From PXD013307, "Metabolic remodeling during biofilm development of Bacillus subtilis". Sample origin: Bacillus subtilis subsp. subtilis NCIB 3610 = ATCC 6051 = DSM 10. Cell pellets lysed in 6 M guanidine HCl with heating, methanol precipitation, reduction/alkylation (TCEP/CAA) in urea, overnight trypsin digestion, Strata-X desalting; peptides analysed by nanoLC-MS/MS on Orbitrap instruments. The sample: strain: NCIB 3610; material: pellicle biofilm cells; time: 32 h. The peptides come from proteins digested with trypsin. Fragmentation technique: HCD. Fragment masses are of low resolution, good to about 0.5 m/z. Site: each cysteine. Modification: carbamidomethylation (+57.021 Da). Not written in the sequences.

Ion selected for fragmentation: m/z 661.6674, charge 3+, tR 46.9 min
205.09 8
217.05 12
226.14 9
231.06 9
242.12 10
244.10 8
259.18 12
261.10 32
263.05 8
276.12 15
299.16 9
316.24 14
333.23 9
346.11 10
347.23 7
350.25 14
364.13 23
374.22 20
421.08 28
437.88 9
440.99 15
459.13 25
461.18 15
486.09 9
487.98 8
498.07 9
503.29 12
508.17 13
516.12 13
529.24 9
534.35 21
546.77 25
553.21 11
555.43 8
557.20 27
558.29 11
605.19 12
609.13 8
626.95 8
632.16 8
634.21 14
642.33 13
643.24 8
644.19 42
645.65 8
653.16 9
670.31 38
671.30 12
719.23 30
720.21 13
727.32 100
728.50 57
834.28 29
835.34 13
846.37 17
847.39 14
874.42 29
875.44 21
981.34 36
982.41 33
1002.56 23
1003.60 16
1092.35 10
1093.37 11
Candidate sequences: {"DRLTALGFQFDSEEINK": 0.99}
Modifications: none
Molecular formula: C87H135N23O30
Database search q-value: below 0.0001
Species: Bacillus subtilis
Neutral mass: 1981.980 Da
Residues whose order the peaks leave open: D1-A5, N16-K17
Peak annotations:
261.10 → y(2)
364.13 → b(7)++
374.22 → y(3)
437.88 → b(8)++
486.09 → b(4) or y(4)-NH3
503.29 → y(4)
529.24 → a(5)
555.43 → y(9)++
557.20 → b(5)
558.29 → b(5) iso1
632.16 → y(5)
642.33 → a(6)
670.31 → b(6)
671.30 → b(6) iso1
719.23 → y(6)
720.21 → y(6) iso1
727.32 → b(7)
728.50 → b(7) iso1
834.28 → y(7)
835.34 → y(7) iso1
874.42 → b(8)
875.44 → b(8) iso1
981.34 → y(8)
1002.56 → b(9)
1003.60 → b(9) iso1